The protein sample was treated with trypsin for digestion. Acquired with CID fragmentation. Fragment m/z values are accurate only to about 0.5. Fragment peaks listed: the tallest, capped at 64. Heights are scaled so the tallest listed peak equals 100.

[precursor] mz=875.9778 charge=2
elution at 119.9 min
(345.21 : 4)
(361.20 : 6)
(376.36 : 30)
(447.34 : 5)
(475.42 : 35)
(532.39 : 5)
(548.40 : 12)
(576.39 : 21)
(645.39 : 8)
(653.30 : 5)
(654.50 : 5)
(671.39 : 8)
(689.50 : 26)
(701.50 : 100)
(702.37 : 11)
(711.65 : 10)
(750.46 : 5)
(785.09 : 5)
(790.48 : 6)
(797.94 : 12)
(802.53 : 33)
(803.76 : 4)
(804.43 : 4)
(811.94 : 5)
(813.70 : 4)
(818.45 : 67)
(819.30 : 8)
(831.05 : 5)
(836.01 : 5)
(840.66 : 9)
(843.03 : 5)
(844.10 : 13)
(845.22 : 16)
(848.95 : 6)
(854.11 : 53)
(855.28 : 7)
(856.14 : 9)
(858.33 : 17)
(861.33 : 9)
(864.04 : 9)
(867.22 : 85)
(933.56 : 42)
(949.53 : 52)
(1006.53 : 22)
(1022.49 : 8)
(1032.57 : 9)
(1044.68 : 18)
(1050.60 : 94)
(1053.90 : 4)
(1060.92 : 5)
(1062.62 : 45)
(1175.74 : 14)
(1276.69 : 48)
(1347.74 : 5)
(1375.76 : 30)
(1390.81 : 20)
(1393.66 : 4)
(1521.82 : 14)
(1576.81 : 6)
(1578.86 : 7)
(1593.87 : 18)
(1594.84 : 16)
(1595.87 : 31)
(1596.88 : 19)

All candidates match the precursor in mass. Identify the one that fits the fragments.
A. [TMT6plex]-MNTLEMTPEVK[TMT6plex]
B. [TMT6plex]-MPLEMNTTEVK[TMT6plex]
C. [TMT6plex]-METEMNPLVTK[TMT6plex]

Option A, [TMT6plex]-MNTLEMTPEVK[TMT6plex]. b and y ions matched in the spectrum: 16 for A, 7 for B and 8 for C.

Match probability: 99%
Peak labels: {"b1": 361.20, "y1": 376.36, "a2": 447.34, "y2": 475.42, "a3": 548.40, "b3": 576.39, "b4-H2O": 671.39, "b4": 689.50, "y4": 701.50, "y4 M+1": 702.37, "a5": 790.48, "y5": 802.53, "b5": 818.45, "b5 M+1": 819.30, "prec-H2O(2+)": 867.22, "y6": 933.56, "b6": 949.53, "b7-H2O": 1032.57, "y7-H2O": 1044.68, "b7": 1050.60, "y7": 1062.62, "y8": 1175.74, "y9 or b9": 1276.69, "a10": 1347.74, "b10": 1375.76, "y10": 1390.81}